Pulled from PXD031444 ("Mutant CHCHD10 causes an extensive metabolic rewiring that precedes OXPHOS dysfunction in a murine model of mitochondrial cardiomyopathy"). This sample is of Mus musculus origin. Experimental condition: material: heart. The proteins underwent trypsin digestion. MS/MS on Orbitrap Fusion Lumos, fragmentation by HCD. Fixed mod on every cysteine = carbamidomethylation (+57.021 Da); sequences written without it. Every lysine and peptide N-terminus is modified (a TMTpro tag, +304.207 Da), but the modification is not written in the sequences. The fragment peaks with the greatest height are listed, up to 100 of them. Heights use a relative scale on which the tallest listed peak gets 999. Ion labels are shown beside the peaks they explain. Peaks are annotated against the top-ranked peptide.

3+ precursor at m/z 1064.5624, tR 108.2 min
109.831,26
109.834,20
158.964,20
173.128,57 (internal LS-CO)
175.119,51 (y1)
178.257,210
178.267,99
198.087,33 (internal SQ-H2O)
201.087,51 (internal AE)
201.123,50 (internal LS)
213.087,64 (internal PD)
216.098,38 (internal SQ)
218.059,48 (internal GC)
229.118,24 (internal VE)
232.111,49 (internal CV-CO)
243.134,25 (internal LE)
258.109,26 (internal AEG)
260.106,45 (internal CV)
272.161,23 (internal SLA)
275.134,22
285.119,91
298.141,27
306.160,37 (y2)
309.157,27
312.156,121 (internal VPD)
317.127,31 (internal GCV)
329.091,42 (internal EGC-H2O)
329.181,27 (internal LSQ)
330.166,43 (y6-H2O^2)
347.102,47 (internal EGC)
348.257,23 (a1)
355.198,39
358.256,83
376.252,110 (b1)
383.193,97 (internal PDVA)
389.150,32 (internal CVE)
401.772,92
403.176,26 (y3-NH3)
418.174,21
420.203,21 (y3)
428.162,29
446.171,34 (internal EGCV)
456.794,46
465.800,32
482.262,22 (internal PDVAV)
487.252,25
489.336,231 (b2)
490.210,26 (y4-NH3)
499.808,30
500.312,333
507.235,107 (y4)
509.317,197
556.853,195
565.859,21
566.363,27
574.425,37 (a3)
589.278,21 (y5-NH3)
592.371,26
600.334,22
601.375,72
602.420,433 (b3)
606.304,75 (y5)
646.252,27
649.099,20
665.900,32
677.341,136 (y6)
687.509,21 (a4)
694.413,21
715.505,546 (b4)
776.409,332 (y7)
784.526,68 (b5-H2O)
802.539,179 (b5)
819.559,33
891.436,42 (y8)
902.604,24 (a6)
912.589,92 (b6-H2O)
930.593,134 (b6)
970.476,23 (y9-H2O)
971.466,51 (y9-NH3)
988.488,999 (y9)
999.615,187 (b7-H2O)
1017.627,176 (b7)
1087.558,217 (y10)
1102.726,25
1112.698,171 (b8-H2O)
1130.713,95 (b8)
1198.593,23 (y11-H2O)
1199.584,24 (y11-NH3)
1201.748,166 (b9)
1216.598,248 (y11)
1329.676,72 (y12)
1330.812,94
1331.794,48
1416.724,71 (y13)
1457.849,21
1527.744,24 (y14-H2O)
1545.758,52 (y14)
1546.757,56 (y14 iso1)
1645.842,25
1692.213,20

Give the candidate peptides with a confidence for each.
ALLLSQSLAEGCVESLEVPDVAVSNMR
Estimated confidence: 99%
Not ruled out: none close

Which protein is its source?
Titin (Ttn, A2ASS6), residues 3925 to 3951.

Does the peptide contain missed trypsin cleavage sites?
None were missed.